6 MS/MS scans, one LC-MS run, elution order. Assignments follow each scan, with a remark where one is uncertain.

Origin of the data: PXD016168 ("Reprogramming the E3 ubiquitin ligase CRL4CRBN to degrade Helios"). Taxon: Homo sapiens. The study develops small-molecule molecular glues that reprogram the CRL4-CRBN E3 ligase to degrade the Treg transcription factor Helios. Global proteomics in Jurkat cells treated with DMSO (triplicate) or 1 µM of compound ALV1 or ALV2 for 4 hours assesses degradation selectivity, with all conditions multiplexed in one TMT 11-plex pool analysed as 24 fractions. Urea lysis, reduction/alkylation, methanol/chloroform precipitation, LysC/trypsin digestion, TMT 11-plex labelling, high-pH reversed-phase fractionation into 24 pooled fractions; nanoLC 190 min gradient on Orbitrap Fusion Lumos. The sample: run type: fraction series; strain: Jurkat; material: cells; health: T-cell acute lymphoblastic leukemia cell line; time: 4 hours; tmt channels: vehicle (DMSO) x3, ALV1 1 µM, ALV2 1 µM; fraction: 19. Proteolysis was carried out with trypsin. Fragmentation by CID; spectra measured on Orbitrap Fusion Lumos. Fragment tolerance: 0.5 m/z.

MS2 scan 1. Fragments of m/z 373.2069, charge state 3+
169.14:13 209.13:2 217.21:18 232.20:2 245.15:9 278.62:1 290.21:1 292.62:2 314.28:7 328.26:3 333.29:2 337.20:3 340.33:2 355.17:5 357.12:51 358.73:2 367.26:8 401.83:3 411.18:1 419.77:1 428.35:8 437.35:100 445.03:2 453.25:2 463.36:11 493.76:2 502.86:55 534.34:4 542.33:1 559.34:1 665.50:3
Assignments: nothing assigned
Suggested sequence: unidentified

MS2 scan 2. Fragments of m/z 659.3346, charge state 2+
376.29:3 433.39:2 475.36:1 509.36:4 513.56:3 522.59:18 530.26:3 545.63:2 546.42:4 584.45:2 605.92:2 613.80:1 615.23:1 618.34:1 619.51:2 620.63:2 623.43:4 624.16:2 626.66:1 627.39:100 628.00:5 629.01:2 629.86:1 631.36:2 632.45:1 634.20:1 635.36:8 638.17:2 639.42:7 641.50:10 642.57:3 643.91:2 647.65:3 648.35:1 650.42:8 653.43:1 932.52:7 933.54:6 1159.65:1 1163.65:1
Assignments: nothing assigned
Suggested sequence: no peptide assigned

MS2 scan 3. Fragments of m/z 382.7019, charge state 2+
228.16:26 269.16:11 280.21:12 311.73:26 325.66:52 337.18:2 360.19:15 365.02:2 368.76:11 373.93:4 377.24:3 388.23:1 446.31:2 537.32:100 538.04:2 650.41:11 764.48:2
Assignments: nothing assigned
Suggested sequence: not identified

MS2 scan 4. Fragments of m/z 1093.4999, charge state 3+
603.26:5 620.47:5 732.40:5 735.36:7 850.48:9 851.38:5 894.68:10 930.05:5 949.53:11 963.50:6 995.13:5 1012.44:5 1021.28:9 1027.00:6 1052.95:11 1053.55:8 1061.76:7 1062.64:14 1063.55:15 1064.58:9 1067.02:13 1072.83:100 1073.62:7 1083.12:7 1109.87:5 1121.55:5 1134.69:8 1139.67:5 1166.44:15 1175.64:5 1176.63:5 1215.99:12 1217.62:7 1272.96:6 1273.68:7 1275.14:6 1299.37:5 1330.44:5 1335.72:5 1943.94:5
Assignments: nothing assigned
Suggested sequence: not identified

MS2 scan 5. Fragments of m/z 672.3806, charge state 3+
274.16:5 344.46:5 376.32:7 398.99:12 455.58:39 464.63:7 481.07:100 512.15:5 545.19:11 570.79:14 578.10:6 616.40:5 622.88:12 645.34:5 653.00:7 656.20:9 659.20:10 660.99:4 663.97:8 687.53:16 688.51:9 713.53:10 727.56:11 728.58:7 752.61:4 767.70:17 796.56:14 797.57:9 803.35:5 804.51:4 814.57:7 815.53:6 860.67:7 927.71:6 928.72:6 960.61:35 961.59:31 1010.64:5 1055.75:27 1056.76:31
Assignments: nothing assigned
Suggested sequence: unknown

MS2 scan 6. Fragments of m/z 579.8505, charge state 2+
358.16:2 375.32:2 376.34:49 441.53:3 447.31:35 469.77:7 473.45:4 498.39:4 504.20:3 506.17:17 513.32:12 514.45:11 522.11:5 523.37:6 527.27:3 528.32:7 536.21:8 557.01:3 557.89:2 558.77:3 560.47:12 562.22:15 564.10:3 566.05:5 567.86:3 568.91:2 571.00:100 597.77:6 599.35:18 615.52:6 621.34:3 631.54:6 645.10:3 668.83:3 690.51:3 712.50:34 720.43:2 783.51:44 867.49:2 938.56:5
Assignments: nothing assigned
Suggested sequence: no confident match